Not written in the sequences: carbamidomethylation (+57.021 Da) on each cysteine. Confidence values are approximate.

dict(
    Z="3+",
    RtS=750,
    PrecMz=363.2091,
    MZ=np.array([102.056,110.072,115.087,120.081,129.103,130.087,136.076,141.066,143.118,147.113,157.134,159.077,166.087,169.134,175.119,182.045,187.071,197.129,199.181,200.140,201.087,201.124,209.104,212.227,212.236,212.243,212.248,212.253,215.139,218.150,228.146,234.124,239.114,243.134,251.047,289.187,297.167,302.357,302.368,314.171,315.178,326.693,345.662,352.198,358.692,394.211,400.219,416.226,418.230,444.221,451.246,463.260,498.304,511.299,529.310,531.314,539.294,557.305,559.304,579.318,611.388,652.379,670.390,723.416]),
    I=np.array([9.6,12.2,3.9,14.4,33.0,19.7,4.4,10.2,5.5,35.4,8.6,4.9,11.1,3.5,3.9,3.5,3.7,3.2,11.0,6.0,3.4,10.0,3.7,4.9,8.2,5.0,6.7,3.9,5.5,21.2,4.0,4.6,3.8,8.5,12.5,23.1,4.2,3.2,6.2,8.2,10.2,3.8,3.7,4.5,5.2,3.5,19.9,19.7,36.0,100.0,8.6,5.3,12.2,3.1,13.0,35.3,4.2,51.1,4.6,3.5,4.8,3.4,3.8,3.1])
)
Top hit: RASEIIEAAK
How sure: confident, 99%
Formula: C46H82N14O16; Monoisotopic mass: 1086.6033 Da; Mass error: +2.0 ppm; Intensity explained: 70%; Cleavages seen: 8 of 9; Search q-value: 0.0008; Organism: Legionella pneumophila; Residues the ladder does not order: R1-A2
Annotated peaks: 102.056 (immonium E) | 129.103 (y1-H2O) | 130.087 (y1-NH3) | 141.066 (AS-H2O internal) | 147.113 (y1) | 159.077 (AS internal) | 200.140 (y2-H2O) | 201.087 (EA internal) | 201.124 (y2-NH3) | 215.139 (EI-CO internal) | 218.150 (y2) | 228.146 (b2) | 243.134 (EI internal) | 289.187 (y3) | 297.167 (b3-H2O) | 314.171 (IEA internal) | 315.178 (b3) | 326.693 (b6-H2O^2) | 400.219 (b7^2) | 416.226 (a4) | 418.230 (y4) | 444.221 (b4) | 529.310 (a5) | 531.314 (y5) | 539.294 (b5-H2O) | 557.305 (b5) | 652.379 (b6-H2O) | 670.390 (b6)

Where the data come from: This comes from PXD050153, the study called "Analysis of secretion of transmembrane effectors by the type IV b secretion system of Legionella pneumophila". Derived from Legionella pneumophila. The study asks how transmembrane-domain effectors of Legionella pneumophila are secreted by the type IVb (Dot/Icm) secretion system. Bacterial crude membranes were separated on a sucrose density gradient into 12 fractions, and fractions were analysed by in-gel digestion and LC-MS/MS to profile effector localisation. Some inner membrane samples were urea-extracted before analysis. Proteins were subjected to digestion with trypsin. Peptides were fragmented with HCD and the spectra were recorded on Q Exactive.